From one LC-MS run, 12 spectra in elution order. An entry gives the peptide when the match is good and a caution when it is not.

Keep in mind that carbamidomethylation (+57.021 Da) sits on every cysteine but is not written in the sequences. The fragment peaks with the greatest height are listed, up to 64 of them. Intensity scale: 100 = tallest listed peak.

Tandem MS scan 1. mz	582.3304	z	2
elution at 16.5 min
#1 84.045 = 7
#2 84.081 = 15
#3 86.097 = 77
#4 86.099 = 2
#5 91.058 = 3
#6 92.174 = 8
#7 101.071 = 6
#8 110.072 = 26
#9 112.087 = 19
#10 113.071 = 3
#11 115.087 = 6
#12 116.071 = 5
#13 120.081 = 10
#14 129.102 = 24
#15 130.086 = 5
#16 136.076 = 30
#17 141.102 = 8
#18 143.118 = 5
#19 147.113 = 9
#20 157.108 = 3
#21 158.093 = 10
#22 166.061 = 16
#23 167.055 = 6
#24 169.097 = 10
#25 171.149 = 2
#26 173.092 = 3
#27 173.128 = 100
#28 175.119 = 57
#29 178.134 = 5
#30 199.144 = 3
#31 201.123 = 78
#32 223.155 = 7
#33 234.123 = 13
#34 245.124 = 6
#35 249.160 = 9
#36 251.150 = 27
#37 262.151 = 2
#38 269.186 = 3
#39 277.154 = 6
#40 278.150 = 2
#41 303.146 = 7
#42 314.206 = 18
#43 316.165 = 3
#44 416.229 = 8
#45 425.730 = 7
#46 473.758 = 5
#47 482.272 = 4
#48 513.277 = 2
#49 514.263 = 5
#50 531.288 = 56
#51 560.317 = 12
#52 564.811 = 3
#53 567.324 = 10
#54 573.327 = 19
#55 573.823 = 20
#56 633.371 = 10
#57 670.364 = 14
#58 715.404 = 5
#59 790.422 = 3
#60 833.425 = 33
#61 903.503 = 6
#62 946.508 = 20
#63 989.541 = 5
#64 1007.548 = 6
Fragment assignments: 175.12: y1, 262.15: y2, 531.29: y5, 425.73: y7++, 482.27: y8++, 201.12: b2, 314.21: b3, 633.37: b5, 989.54: b9, 157.11: y1-H2O, 158.09: y1-NH3, 245.12: y2-NH3, 416.23: y4-H2O, 513.28: y5-H2O, 514.26: y5-NH3, 670.36: y6-NH3, 833.43: y7-NH3, 946.51: y8-NH3, 473.76: y8-NH3++, 173.13: a2, 573.33: precursor-H2O++, 141.10: internal PA-CO, 169.10: internal PA, 173.09: internal AT, 249.16: internal LY-CO, 277.15: internal LY, 86.10: Imm-L/I, 112.09: Imm-R-NH3, 136.08: Imm-Y, 573.82: precursor-H2O++ M+1
Peptide call: SLLYRPATSR
Estimated confidence: confident
Species: Aliivibrio salmonicida | Neutral mass: 1162.646 Da

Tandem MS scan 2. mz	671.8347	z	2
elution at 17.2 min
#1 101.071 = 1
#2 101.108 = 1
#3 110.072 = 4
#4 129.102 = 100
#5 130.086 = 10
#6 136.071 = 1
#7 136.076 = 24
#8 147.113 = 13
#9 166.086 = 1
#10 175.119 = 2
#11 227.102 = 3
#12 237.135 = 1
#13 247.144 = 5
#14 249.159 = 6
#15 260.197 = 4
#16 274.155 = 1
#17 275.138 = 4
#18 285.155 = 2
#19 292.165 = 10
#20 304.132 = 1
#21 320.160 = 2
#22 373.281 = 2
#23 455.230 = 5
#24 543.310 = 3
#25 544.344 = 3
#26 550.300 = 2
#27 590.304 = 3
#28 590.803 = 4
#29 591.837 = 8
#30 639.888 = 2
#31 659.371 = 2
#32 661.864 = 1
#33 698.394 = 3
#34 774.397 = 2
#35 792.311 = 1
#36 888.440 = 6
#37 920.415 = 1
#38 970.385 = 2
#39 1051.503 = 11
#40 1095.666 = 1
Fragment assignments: 147.11: y1, 260.20: y2, 373.28: y3, 544.34: y5, 659.37: y6, 774.40: y7, 888.44: y8, 1051.50: y9, 590.30: y10++, 292.17: b2, 455.23: b3, 970.39: b8, 129.10: y1-H2O, 130.09: y1-NH3, 274.16: b2-H2O, 275.14: b2-NH3, 285.16: internal GNL, 101.11: Imm-K, 136.08: Imm-Y, 590.80: y10++ M+1
Peptide call: YKYNDDGNLIK
Estimated confidence: confident
Species: Aliivibrio salmonicida | Neutral mass: 1341.655 Da

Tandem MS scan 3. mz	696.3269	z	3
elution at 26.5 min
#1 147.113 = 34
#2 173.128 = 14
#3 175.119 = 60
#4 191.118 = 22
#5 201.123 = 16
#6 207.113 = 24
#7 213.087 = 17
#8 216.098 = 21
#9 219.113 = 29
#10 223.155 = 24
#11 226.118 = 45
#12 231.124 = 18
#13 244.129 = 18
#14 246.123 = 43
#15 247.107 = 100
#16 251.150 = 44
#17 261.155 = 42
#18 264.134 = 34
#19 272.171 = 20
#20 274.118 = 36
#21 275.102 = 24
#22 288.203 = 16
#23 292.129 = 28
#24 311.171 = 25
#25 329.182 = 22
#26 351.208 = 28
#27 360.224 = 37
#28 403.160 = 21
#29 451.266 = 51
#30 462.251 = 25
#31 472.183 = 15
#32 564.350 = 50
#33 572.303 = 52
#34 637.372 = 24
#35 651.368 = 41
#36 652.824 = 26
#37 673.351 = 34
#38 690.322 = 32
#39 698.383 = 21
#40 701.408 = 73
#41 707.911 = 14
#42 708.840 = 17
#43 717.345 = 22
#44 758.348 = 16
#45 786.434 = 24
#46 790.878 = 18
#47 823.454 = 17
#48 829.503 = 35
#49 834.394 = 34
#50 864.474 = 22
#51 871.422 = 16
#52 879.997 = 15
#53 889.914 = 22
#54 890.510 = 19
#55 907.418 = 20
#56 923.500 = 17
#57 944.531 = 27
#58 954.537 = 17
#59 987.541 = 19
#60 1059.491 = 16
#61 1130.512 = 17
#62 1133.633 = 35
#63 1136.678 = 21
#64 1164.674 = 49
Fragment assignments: 175.12: y1, 288.20: y2, 451.27: y3, 564.35: y4, 701.41: y5, 351.21: y5++, 829.50: y6, 944.53: y7, 652.82: y10++, 717.35: y11++, 790.88: y12++, 834.39: y13++, 292.13: b2, 889.91: y14-NH3++, 274.12: b2-H2O, 275.10: b2-NH3, 403.16: b3-NH3, 264.13: a2, 690.32: precursor-H2O+++
Peptide call: QYQSFENDMDKHIYLR
Estimated confidence: confident
Species: Aliivibrio salmonicida | Neutral mass: 2085.959 Da
Probable second peptide in the scan: ISQILNREPLHITPDVNK (3+, m/z 696.39): 147.11: y1, 201.12: b2, 261.16: y2, 329.18: b3, 360.22: y3, 572.30: y5, 673.35: y6, 786.43: y7, 923.50: y8, 954.54: b8, 1133.63: y10, 1164.67: b10

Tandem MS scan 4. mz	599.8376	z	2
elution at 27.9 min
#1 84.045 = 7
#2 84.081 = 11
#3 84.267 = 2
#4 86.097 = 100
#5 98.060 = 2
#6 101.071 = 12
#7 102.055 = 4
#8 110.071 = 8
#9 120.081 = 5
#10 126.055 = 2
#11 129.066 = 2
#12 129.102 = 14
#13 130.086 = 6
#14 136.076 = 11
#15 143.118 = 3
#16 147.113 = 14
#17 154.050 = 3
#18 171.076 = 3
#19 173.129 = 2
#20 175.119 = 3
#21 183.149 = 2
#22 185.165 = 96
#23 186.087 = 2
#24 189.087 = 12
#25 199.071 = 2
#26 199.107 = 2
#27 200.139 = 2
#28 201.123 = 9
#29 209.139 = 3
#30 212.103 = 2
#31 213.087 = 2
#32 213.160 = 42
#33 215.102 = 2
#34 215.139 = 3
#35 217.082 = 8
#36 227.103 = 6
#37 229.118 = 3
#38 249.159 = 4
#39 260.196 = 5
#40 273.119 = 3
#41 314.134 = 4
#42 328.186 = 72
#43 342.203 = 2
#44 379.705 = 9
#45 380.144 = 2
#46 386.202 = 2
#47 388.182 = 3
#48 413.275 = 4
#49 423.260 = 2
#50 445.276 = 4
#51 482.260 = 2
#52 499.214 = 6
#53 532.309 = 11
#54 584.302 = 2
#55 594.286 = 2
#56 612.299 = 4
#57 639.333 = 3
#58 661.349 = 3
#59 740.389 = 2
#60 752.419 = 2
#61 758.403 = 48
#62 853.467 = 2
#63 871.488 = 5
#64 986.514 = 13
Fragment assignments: 147.11: y1, 260.20: y2, 445.28: y4, 532.31: y5, 661.35: y6, 758.40: y7, 379.71: y7++, 871.49: y8, 986.51: y9, 213.16: b2, 328.19: b3, 129.10: y1-H2O, 130.09: y1-NH3, 740.39: y7-H2O, 423.26: b4-H2O, 185.17: a2, 186.09: internal GQ, 189.09: internal ES-CO, 199.07: internal ES-H2O, 199.11: internal PE-CO, 201.12: internal DL-CO, 215.10: internal VD, 217.08: internal ES, 227.10: internal PE, 229.12: internal DL, 273.12: internal SGQ, 314.13: internal PES, 386.20: internal SGQL, 499.21: internal PESGQ, 612.30: internal PESGQL, 84.05: Imm-E-H2O, 84.08: Imm-K-NH3, 86.10: Imm-L/I, 101.07: Imm-Q, 102.06: Imm-E
Peptide call: LVDLPESGQLK
Estimated confidence: confident
Species: Aliivibrio salmonicida | Neutral mass: 1197.661 Da

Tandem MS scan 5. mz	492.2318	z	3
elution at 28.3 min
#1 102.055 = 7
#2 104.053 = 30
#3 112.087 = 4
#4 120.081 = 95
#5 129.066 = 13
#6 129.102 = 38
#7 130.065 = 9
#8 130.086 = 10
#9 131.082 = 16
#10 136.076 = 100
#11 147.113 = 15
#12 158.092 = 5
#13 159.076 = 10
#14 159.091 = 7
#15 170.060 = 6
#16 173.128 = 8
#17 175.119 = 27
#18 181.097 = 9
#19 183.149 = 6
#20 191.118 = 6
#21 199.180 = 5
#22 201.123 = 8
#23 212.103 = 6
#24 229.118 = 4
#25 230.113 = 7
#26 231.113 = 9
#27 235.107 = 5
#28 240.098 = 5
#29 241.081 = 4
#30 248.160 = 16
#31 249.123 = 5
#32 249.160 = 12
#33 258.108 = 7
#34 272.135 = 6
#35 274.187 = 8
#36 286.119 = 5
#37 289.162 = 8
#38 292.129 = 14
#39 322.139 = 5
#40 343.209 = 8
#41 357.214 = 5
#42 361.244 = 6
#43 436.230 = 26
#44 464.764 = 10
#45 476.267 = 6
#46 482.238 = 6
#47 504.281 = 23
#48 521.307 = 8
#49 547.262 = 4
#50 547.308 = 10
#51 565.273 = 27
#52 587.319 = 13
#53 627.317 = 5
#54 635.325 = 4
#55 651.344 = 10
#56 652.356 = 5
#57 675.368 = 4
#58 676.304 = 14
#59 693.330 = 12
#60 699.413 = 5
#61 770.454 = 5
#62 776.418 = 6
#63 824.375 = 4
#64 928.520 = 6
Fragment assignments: 175.12: y1, 289.16: y2, 436.23: y3, 565.27: y4, 693.33: y5, 357.21: b3, 504.28: b4, 635.33: b5, 158.09: y1-NH3, 272.14: y2-NH3, 547.26: y4-H2O, 676.30: y5-NH3, 102.06: Imm-E, 104.05: Imm-M, 112.09: Imm-R-NH3, 120.08: Imm-F
Peptide call: KLDFMM[Oxidation]QEFNR
Estimated confidence: tentative
Could also be: KLDFM[Oxidation]MQEFNR [tentative]
Species: Aliivibrio salmonicida | Neutral mass: 1473.674 Da
Probable second peptide in the scan: SAYILSAADLKPAR (3+, m/z 492.61): 159.08: b2, 322.14: b3, 343.21: y3, 699.41: y6, 770.45: y7, 928.52: y9

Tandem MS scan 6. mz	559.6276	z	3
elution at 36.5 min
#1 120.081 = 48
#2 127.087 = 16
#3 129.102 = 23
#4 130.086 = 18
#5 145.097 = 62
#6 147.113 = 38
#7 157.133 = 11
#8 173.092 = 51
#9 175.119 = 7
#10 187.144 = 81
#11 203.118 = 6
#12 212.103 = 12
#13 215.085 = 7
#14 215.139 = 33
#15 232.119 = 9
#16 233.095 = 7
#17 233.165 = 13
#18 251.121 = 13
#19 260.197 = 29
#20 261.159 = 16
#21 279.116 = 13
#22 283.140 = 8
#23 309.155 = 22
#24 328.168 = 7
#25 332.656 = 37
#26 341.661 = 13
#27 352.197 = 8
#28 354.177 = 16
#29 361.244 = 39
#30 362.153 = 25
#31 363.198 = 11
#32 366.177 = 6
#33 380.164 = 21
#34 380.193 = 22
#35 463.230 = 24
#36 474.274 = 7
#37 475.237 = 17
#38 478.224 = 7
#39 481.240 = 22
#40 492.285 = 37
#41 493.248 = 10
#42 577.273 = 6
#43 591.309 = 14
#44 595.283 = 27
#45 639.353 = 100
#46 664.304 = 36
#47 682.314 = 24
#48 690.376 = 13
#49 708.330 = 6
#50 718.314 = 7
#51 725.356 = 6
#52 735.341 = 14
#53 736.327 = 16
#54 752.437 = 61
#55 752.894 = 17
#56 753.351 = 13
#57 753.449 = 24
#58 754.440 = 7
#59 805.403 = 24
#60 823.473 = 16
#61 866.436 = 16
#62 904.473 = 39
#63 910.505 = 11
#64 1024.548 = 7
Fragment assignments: 147.11: y1, 260.20: y2, 361.24: y3, 492.29: y4, 639.35: y5, 752.44: y6, 823.47: y7, 910.51: y8, 1024.55: y9, 752.89: y14++, 173.09: b2, 481.24: b5, 129.10: y1-H2O, 130.09: y1-NH3, 474.27: y4-H2O, 463.23: b5-H2O, 145.10: a2, 212.10: internal PN, 215.09: internal MT-H2O, 233.10: internal MT, 233.17: internal IF-CO, 251.12: internal FM-CO, 261.16: internal IF, 279.12: internal FM, 283.14: internal PNA, 309.16: internal PPN, 362.15: internal FMT-H2O, 380.16: internal FMT, 380.19: internal PPNA, 493.25: internal IFMT, 595.28: internal PPNATN, 120.08: Imm-F
Peptide call: ATPPNATNSAIFMTIK
Estimated confidence: confident
Species: Aliivibrio salmonicida | Neutral mass: 1675.861 Da
Probable second peptide in the scan: TIVDVLDSTR (2+, m/z 559.81): 175.12: y1, 215.14: b2, 363.20: y3, 478.22: y4, 591.31: y5, 690.38: y6, 805.40: y7, 904.47: y8

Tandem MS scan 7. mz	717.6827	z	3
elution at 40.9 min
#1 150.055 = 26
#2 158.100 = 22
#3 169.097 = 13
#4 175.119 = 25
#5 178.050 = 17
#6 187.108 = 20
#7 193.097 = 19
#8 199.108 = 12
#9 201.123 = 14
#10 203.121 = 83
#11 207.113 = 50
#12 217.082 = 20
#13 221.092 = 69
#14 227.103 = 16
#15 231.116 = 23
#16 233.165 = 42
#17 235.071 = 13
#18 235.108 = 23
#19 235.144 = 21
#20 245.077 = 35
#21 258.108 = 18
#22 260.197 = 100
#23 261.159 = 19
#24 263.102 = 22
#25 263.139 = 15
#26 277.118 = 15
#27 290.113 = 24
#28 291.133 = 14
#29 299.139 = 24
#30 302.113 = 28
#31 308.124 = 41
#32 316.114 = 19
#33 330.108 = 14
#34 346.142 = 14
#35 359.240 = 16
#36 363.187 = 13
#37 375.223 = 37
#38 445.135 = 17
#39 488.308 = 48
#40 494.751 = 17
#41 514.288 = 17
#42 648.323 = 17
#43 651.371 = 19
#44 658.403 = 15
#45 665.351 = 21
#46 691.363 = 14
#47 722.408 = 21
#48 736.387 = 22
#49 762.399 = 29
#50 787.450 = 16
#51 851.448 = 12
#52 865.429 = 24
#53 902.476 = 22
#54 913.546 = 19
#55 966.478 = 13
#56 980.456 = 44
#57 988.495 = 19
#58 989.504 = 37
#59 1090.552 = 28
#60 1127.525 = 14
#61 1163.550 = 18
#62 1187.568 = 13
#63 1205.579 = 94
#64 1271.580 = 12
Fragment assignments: 363.19: y3, 691.36: y6, 762.40: y7, 988.50: y9, 494.75: y9++, 261.16: b2, 1163.55: b9, 233.17: a2
Peptide call: IFEFLHDFNPEAAEKTDK
Estimated confidence: fairly confident
Species: Aliivibrio salmonicida | Neutral mass: 2150.026 Da
Probable second peptide in the scan: MVDTSDEWILAR (2+, m/z 718.35): 175.12: y1, 231.12: b2, 346.14: b3, 359.24: y3, 658.40: y5, 787.45: y6, 902.48: y7, 989.50: y8, 1090.55: y9, 1205.58: y10

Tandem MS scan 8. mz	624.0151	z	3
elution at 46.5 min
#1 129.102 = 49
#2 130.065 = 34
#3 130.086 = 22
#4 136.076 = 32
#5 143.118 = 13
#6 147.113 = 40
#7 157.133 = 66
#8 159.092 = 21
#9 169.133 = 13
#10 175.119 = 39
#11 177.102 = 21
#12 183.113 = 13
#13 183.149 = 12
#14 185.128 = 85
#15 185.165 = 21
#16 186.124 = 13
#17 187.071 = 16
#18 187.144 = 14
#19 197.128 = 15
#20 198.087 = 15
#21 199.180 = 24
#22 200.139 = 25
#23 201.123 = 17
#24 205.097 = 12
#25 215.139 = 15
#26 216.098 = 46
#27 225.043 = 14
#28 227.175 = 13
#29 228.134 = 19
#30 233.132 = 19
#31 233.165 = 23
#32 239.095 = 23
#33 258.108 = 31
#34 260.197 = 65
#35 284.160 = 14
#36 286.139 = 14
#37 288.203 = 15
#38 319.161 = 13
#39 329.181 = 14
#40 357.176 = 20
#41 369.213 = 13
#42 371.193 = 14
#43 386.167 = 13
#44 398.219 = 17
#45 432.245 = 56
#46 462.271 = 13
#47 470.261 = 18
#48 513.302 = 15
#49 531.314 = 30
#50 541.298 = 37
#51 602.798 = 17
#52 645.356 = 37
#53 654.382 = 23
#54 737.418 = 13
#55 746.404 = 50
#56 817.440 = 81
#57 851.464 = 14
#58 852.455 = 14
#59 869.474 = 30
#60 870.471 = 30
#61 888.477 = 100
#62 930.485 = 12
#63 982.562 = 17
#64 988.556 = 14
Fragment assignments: 147.11: y1, 260.20: y2, 432.25: y4, 531.31: y5, 645.36: y6, 746.40: y7, 817.44: y8, 888.48: y9, 185.13: b2, 470.26: b5, 541.30: b6, 654.38: b7, 869.47: b9, 982.56: b10, 129.10: y1-H2O, 130.09: y1-NH3, 513.30: y5-H2O, 870.47: y9-H2O, 737.42: b8-H2O, 851.46: b9-H2O, 157.13: a2, 187.07: internal GE, 187.14: internal IT-CO, 197.13: internal IT-H2O, 198.09: internal TN-H2O, 200.14: internal NI-CO, 215.14: internal IT, 216.10: internal TN, 228.13: internal NI, 258.11: internal GEA, 286.14: internal VGE, 329.18: internal ITN, 357.18: internal AVGE, 371.19: internal GEAI, 386.17: internal NVGD
Peptide call: LAVGEAITNIAATNVGDIK
Estimated confidence: confident
Species: Aliivibrio salmonicida | Neutral mass: 1869.023 Da

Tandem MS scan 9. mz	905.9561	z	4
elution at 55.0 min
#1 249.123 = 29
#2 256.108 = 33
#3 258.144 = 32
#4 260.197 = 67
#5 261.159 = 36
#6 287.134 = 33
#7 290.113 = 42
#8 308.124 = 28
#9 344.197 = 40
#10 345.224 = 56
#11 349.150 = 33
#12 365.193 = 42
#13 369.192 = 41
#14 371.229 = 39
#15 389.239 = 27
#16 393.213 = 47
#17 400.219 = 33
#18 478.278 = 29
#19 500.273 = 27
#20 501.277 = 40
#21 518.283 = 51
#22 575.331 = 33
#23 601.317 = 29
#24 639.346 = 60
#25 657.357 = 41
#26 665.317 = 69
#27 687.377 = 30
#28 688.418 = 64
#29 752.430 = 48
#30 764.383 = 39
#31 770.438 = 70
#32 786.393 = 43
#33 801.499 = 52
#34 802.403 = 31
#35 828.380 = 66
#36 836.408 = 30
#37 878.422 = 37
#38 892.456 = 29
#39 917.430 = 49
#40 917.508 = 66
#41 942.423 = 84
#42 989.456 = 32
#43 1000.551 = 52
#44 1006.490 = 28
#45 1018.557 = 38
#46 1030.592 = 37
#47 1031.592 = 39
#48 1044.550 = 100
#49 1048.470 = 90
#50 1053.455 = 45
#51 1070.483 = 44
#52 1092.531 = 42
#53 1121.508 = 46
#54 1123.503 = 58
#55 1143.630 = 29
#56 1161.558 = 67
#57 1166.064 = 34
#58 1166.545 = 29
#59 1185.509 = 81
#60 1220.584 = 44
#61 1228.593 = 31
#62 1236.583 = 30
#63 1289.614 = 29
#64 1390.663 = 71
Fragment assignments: 260.20: y2, 389.24: y3, 518.28: y4, 665.32: y5, 828.38: y6, 942.42: y7, 1070.48: y8, 1185.51: y9, 1228.59: y20++, 258.14: b2, 657.36: b6, 770.44: b7, 917.51: b8, 1018.56: b9, 371.23: y3-H2O, 500.27: y4-H2O, 601.32: y5-CH4SO, 764.38: y6-CH4SO, 878.42: y7-CH4SO, 1006.49: y8-CH4SO, 1053.46: y8-NH3, 1121.51: y9-CH4SO, 639.35: b6-H2O, 752.43: b7-H2O, 1000.55: b9-H2O, 344.20: a3, 249.12: internal FT, 261.16: internal LF, 287.13: internal NTA, 365.19: internal INH, 400.22: internal NTAL, 478.28: internal LINH, 575.33: internal PLINH, 688.42: internal PLINHL
Peptide call: EKNTALLFTFPLINHLINNNQDQNYM[Oxidation]EEIK
Estimated confidence: fairly confident
Species: Aliivibrio salmonicida | Neutral mass: 3619.795 Da

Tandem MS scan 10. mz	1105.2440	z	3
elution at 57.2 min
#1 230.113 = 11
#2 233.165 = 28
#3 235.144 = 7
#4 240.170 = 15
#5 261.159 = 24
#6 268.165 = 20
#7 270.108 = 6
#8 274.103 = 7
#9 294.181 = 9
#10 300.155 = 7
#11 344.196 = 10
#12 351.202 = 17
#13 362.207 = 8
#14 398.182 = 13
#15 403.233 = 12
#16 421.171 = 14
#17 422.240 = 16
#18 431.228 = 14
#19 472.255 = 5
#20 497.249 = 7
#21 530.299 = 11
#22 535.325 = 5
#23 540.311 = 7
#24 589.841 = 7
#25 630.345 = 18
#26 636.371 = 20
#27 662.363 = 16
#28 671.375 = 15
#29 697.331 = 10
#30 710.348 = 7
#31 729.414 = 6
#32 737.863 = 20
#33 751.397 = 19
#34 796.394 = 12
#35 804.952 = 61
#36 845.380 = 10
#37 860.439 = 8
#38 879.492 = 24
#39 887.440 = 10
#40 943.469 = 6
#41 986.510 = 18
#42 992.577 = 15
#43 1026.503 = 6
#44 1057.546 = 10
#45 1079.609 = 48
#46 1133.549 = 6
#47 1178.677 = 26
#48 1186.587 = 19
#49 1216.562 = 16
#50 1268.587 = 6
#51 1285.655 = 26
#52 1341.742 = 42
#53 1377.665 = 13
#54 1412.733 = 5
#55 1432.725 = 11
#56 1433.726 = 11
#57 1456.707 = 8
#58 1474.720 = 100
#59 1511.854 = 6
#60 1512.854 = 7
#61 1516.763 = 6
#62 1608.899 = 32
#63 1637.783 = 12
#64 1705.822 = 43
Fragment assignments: 294.18: y2, 351.20: y3, 422.24: y4, 535.33: y5, 268.17: y5++, 636.37: y6, 751.40: y7, 879.49: y8, 992.58: y9, 1079.61: y10, 540.31: y10++, 1178.68: y11, 589.84: y11++, 1341.74: y12, 671.38: y12++, 1511.85: y14, 1608.90: y15, 804.95: y15++, 1412.73: y26++, 261.16: b2, 362.21: b3, 887.44: b7, 986.51: b8, 1057.55: b9, 1186.59: b10, 1285.66: b11, 1432.73: b12, 1705.82: b15, 662.36: y12-H2O++, 344.20: b3-H2O, 472.26: b4-H2O, 233.17: a2, 230.11: internal TQ, 270.11: internal GDP, 274.10: internal TGD, 300.16: internal VAE, 398.18: internal PYH, 421.17: internal FTGD, 431.23: internal PGIY, 497.25: internal PYHV, 530.30: internal PGIYV, 697.33: internal PYHVAE, 1433.73: b12 M+1, 1512.85: y14 M+1
Peptide call: FLTQPYHVAEVFTGDPGIYVSLKDTLAGFK
Estimated confidence: confident
Species: Aliivibrio salmonicida | Neutral mass: 3312.710 Da

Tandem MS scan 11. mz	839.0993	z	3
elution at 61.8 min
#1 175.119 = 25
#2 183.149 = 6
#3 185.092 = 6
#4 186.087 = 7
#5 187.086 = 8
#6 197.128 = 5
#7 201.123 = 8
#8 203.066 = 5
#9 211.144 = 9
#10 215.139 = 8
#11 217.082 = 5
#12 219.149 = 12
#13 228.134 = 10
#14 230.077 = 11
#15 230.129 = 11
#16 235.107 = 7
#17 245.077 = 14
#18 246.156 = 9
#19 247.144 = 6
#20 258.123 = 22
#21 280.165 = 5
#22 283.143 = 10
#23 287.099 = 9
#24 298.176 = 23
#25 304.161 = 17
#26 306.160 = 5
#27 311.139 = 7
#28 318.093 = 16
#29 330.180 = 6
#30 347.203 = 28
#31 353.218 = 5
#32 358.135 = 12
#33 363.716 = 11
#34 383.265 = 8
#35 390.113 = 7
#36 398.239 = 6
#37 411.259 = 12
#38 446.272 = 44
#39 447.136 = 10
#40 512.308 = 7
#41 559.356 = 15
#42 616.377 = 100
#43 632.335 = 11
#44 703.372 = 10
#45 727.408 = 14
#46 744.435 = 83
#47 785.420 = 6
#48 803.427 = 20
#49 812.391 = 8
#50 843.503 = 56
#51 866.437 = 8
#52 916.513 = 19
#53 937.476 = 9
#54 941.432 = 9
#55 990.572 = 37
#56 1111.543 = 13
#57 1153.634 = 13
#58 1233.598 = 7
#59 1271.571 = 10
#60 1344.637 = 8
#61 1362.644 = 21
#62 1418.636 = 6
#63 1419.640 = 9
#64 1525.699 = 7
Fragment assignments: 175.12: y1, 246.16: y2, 347.20: y3, 446.27: y4, 559.36: y5, 616.38: y6, 744.44: y7, 843.50: y8, 990.57: y9, 1153.63: y10, 185.09: b2, 298.18: b3, 411.26: b4, 512.31: b5, 803.43: b8, 916.51: b9, 1233.60: b12, 1362.64: b13, 1525.70: b14, 330.18: y3-NH3, 727.41: y7-NH3, 363.72: y7-H2O++, 280.17: b3-H2O, 785.42: b8-H2O, 1344.64: b13-H2O, 383.27: a4, 183.15: internal PL-CO, 186.09: internal QG, 197.13: internal IT-H2O, 201.12: internal IS, 203.07: internal SD, 211.14: internal PL, 215.14: internal IT, 217.08: internal DE-CO, 219.15: internal FV-CO, 228.13: internal VQ, 245.08: internal DE, 247.14: internal FV, 283.14: internal YF-CO, 311.14: internal YF, 318.09: internal SDD, 398.24: internal VQGI, 447.14: internal SDDE
Peptide call: SPLITSGFISDDEYFVQGIVTAR
Estimated confidence: confident
Species: Aliivibrio salmonicida | Neutral mass: 2514.276 Da
Probable second peptide in the scan: NDGALGVITDFTDIM[Oxidation]AYAGNTAAAK (3+, m/z 839.40): 230.08: b2, 287.10: b3, 358.14: b4, 632.34: y7, 703.37: y8, 866.44: y9, 937.48: y10

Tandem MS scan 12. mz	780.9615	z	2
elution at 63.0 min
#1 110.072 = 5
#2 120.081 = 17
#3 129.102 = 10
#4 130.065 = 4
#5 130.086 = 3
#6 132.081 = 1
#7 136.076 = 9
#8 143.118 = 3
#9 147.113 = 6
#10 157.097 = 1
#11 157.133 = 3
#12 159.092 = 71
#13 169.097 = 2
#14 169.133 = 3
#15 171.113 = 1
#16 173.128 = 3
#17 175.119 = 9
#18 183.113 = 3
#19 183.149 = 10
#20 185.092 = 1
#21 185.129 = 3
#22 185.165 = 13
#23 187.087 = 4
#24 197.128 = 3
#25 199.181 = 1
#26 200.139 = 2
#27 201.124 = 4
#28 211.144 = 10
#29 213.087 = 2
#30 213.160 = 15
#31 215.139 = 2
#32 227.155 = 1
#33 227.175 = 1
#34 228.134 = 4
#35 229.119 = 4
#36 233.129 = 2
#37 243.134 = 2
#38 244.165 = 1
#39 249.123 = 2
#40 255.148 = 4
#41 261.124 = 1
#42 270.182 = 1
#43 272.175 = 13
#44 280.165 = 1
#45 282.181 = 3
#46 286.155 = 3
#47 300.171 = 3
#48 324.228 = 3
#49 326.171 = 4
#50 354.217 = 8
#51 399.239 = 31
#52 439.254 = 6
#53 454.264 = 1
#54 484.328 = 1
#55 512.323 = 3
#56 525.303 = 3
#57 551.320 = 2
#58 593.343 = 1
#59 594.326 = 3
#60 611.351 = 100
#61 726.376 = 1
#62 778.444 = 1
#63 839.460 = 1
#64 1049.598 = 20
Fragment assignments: 175.12: y1, 611.35: y5, 726.38: y6, 839.46: y7, 1049.60: y9, 525.30: y9++, 213.16: b2, 399.24: b3, 512.32: b4, 593.34: y5-H2O, 594.33: y5-NH3, 185.17: a2, 484.33: a4, 183.15: internal IP-CO, 185.09: internal DP-CO, 199.18: internal LI-CO, 201.12: internal ID-CO, 211.14: internal IP, 213.09: internal DP, 215.14: internal LE-CO, 227.18: internal LI, 229.12: internal ID, 243.13: internal LE, 272.18: internal WI-CO, 286.16: internal VW, 300.17: internal WI, 324.23: internal IPL, 326.17: internal IDP, 439.25: internal PLID, 159.09: Imm-W
Peptide call: LVWIPLIDPPLER
Estimated confidence: confident
Species: Aliivibrio salmonicida | Neutral mass: 1559.908 Da

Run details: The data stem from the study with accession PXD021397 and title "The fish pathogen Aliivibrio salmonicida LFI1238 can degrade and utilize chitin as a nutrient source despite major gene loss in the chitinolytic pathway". The sample is from Aliivibrio salmonicida LFI1238. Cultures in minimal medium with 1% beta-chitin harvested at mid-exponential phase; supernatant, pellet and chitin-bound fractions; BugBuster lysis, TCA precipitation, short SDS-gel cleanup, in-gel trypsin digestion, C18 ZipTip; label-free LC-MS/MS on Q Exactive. Recorded for this sample: strain: LFI1238; medium: minimal medium with 1% beta-chitin as sole carbon source; time: mid-exponential phase. Protein cleavage by trypsin. Acquisition details: instrument Q Exactive, fragmentation HCD.